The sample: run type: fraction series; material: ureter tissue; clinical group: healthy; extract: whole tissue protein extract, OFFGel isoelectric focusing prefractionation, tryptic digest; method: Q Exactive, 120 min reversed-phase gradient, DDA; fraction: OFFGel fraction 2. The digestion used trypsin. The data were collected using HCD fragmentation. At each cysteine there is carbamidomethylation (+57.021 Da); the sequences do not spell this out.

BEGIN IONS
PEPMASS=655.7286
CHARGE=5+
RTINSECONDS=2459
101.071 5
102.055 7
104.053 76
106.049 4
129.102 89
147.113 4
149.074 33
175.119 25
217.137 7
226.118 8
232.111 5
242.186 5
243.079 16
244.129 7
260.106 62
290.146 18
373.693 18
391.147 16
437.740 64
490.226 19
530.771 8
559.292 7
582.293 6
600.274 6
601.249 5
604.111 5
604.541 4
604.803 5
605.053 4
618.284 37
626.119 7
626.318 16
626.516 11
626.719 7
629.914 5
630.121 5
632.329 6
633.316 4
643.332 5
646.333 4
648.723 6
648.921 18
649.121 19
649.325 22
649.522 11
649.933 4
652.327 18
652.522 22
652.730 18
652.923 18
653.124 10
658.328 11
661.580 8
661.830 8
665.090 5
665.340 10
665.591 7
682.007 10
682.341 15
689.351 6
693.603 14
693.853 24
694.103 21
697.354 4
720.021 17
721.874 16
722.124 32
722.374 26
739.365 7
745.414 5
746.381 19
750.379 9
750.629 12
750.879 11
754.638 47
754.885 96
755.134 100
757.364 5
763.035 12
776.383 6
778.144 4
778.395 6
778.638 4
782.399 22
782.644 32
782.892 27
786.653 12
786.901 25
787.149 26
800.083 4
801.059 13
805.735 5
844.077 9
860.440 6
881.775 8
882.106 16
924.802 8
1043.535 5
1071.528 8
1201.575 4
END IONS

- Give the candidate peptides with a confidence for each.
  1. MQMLKLDKENAIDRAEQAEADKKQAEDR [secure]

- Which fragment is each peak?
  175.119	y1
290.146	y2
490.226	y4
618.284	y5
746.381	y6
373.693	y6++
437.740	y7++
530.771	y9++
582.293	y15+++
658.328	y17+++
682.007	y18+++
720.021	y19+++
763.035	y20+++
805.735	y21+++
844.077	y22+++
881.775	y23+++
260.106	b2
391.147	b3
632.329	b5
745.414	b6
860.440	b7
559.292	b9++
1043.535	b18++
801.059	b21+++
600.274	y5-H2O
243.079	b2-NH3
232.111	a2
652.327	p-NH3^5
101.071	immonium Q
102.055	immonium E
104.053	immonium M
652.522	p-NH3^5 isotope
682.341	y18+++ isotope
882.106	y23+++ isotope